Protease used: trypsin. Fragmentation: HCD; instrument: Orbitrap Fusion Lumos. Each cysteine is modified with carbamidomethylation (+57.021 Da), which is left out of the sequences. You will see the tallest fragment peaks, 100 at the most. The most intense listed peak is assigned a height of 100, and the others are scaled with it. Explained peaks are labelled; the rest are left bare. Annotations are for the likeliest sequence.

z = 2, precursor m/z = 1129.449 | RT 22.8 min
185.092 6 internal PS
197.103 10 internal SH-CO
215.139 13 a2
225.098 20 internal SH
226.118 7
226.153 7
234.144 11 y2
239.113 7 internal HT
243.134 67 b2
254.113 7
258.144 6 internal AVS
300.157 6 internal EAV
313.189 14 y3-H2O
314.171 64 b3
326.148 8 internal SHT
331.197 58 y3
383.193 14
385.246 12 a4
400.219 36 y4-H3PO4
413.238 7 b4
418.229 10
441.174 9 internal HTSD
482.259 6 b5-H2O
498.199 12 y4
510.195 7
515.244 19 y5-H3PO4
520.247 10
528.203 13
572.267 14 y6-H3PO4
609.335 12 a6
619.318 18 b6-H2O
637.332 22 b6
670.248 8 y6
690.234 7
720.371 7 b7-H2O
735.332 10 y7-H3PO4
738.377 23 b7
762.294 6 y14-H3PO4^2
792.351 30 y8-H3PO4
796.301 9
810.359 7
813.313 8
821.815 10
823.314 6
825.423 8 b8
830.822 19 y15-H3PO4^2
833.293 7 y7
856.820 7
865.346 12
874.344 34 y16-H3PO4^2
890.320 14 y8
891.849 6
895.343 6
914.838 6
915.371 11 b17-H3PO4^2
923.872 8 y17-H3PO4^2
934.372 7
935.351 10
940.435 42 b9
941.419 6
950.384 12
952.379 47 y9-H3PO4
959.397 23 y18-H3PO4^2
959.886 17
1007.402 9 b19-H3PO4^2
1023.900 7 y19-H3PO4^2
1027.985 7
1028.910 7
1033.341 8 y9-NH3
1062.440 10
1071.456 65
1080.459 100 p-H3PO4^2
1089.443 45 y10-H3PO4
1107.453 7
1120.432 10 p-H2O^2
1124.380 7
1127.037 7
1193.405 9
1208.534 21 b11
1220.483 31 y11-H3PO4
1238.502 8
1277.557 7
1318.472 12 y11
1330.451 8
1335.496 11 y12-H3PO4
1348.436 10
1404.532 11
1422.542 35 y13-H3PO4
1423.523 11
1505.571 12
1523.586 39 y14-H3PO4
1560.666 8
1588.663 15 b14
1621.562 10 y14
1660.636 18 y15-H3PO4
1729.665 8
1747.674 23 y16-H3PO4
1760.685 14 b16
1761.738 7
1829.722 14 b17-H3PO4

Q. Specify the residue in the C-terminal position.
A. Lysine, K.

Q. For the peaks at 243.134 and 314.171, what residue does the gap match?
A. For a gap of 71.037, the match is alanine (A), with residue mass 71.037.

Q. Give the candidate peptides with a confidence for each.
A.
1. LEAVSHTSDMHCGYGDS[Phospho]PSK [99%]

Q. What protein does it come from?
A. Adenylyl cyclase-associated protein 1 (Cap1, P40124), residues 18 to 37.

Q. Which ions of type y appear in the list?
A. y2, y3, y4, y6, y7, y8, y11 and y14.

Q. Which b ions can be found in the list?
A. b2, b3, b4, b6, b7, b8, b9, b11, b14 and b16.